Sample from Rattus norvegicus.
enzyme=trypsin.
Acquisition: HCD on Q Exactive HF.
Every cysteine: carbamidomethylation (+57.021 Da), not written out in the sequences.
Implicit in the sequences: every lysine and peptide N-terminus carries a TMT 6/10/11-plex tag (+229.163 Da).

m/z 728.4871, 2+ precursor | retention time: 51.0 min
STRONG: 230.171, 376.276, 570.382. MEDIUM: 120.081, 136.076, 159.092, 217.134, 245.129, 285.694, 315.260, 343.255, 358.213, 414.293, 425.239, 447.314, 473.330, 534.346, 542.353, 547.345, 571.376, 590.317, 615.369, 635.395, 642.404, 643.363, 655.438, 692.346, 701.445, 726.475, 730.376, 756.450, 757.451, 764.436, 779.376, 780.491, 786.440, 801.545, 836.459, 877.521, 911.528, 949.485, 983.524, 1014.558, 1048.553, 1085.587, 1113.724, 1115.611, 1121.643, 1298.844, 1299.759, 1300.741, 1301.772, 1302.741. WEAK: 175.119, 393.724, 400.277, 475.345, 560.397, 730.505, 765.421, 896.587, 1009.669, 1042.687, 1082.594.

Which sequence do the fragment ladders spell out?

Precursor m/z 728.4871, charge 2+, neutral mass 1454.960 Da.

y ions: C-terminus first, starting mass water plus a proton (19.018):
y1 376.276: +357.258 = K(+229.16)
y2 447.314: +71.038 = A
y3 560.397: +113.083 = L/I
y5 730.505: +170.108 = a gap that fits A + V, or G + L/I (order open)
y6 801.545: +71.040 = A
y ion 1042.687: +241.142 = a gap that fits L/I + Q (order open)
y ion 1113.724: +71.037 = A
Mass difference, last y ion to MH+: 342.24 = L/I with the terminal +229.16

From the N-terminus, the b series, with one proton (1.007) as its origin:
b1 343.255: +342.248 = L/I with the terminal +229.16
b2 414.293: +71.038 = A
b ion 542.353: +128.060 = a gap that fits Q, or A + G (order open)
b ion 655.438: +113.085 = L/I
b ion 726.475: +71.037 = A
b ion 896.587: +170.112 = a gap that fits A + V, or G + L/I (order open)
b ion 1009.669: +113.082 = L/I
From the final b ion to the full peptide (MH+, water subtracted): 428.29 = a gap that fits A + K(+229.16) (order open)

Result: LA<gap 128.060>LA<gap 170.112>LAK, incomplete where a mass is shown. L stands for leucine or isoleucine, which have the same mass.

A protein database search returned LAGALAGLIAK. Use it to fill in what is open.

Gap 128.060 -> GA (128.059)
Gap 170.112 -> GL (170.106)
Total: 1454.959 Da calculated, 1454.960 Da from the precursor.

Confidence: 99%
Annotated peaks: y1 (376.276) | y2 (447.314) | y3 (560.397) | y5 (730.505) | y6 (801.545) | y9 (1042.687) | y10 (1113.724) | b1 (343.255) | b2 (414.293) | b4 (542.353) | b5 (655.438) | b6 (726.475) | b8 (896.587) | b9 (1009.669) | a1 (315.260) | intact tag (230.171)
Likely also present: LGFMSAFVK, charge 2, m/z 729.43; its peaks: b2 (400.277) | y2 (475.345) | b3 (547.345) | b5 (765.421) | y5 (780.491) | b6 (836.459) | y6 (911.528) | b7 (983.524) | b8 (1082.594) | y8 (1115.611)